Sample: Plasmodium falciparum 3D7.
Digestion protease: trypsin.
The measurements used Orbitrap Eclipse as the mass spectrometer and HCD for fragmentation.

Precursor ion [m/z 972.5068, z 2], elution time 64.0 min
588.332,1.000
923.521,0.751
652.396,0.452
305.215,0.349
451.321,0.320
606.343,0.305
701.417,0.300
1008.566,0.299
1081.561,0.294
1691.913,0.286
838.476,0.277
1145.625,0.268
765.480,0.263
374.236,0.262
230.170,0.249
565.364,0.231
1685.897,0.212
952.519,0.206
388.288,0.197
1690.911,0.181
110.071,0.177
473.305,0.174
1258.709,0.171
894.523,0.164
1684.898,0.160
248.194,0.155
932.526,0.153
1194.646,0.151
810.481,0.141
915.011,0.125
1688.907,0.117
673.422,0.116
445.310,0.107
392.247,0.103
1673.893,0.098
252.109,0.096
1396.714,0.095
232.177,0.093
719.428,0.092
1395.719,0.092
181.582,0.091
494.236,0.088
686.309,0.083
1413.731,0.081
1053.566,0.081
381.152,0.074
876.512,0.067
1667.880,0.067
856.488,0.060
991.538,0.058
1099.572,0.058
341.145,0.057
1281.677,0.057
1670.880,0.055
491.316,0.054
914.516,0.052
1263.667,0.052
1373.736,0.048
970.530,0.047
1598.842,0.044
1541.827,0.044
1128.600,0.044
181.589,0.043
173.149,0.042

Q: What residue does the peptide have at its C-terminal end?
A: Lysine, i.e. K.

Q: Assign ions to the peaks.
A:
mz,ion
451.321,y1 +K(+304.21)
565.364,y2 +N
652.396,y3 +S
765.480,y4 +L
894.523,y5 +E
1008.566,y6 +N
1145.625,y7 +H
1258.709,y8 +I
1373.736,y9 +D
686.309,b3 +(+304.21)-S(+79.97)VD
876.512,y5-H2O
991.538,y6-NH3
1128.600,y7-NH3
473.305,b2-H3PO4
588.332,b3-H3PO4
701.417,b4-H3PO4
838.476,b5-H3PO4
952.519,b6-H3PO4
1081.561,b7-H3PO4
1194.646,b8-H3PO4
1281.677,b9-H3PO4
1395.719,b10-H3PO4
923.521,p-H3PO4²⁺
252.109,int. HN
381.152,int. HNE
494.236,int. IHNE
110.071,immonium H
305.215,cleaved tag
1396.714,b10-H3PO4 M+1

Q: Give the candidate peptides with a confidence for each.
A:
* (+304.21)-S(+79.97)VDIHNELSNK(+304.21) 99%

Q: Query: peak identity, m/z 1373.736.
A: m/z 1373.736 = y9; the last 9 residues (DIHNELSNK), charge 1+.

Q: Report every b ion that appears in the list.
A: b3.